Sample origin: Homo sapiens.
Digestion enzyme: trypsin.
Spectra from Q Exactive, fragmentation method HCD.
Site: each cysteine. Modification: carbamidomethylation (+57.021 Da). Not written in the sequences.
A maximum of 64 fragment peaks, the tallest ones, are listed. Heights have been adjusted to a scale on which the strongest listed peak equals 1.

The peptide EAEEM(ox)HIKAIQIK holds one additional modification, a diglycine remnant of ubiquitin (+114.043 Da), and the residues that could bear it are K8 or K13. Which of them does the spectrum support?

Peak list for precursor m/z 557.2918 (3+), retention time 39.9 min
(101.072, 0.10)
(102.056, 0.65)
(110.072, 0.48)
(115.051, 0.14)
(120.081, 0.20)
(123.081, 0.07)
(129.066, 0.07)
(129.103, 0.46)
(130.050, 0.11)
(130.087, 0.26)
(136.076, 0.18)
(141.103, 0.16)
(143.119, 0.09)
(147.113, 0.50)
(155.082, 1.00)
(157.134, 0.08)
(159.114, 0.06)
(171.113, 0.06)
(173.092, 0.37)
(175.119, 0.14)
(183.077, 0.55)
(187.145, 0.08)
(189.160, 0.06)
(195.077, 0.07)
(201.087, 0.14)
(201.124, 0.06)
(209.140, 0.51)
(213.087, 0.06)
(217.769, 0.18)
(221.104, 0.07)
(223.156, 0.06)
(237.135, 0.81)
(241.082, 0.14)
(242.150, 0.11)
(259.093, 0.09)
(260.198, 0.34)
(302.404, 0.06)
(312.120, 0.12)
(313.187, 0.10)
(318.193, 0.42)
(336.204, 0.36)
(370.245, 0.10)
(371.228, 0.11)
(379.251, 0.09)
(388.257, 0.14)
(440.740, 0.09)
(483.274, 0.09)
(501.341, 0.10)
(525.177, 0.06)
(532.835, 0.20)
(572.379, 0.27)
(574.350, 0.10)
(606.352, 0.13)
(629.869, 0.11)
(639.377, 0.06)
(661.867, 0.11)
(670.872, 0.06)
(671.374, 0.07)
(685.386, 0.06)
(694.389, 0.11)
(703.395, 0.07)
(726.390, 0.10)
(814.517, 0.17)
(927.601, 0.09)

y1 at 147.113, y2 at 260.198 and y5 at 572.379 will fit K8 but will not fit K13. The modification lies on K8, hence EAEEM(ox)HIK(gg)AIQIK.

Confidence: 99%
Peaks accounted for:
102.056	a1
183.077	b2-H2O
147.113	y1
110.072	immonium H
129.103	y1-H2O
173.092	a2
260.198	y2
572.379	y5
130.087	y1-NH3
532.835	y8++
814.517	y6
241.082	internal-EE-H2O
388.257	y3
201.087	b2
606.352	y9++
312.120	b3-H2O
661.867	y10-H2O++
371.228	y3-NH3
242.150	internal-IQ
101.072	immonium Q
726.390	y11-H2O++
501.341	y4
313.187	internal-AIQ
370.245	y3-H2O
574.350	y9-CH4SO++
927.601	y7
259.093	internal-EE
671.374	y10++ isotope
670.872	y10++